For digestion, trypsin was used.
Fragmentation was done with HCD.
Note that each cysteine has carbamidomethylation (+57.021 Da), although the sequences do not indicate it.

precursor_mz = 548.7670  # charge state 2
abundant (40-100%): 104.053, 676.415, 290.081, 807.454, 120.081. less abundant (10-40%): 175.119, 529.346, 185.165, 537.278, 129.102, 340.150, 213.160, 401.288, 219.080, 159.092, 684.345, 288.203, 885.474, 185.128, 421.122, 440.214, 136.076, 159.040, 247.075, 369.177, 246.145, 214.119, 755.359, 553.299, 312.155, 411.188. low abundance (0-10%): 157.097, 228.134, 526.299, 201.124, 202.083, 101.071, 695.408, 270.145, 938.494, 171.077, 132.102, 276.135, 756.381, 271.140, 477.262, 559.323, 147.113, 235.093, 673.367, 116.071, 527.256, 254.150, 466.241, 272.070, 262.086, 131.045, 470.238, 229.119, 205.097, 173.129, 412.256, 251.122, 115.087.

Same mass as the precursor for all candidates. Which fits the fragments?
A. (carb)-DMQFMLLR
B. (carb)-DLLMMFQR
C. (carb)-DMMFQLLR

Option C: (carb)-DMMFQLLR. Totals of matched b and y ions: 7 for A, 3 for B and 10 for C.

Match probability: 0.99
Annotated peaks: 101.071 [Q immonium]; 104.053 [M immonium]; 120.081 [F immonium]; 131.045 [a1]; 159.040 [b1]; 175.119 [y1]; 262.086 [a2]; 272.070 [b2-H2O]; 276.135 [internal FQ]; 288.203 [y2]; 290.081 [b2]; 401.288 [y3]; 421.122 [b3]; 529.346 [y4]; 676.415 [y5]; 807.454 [y6]; 938.494 [y7]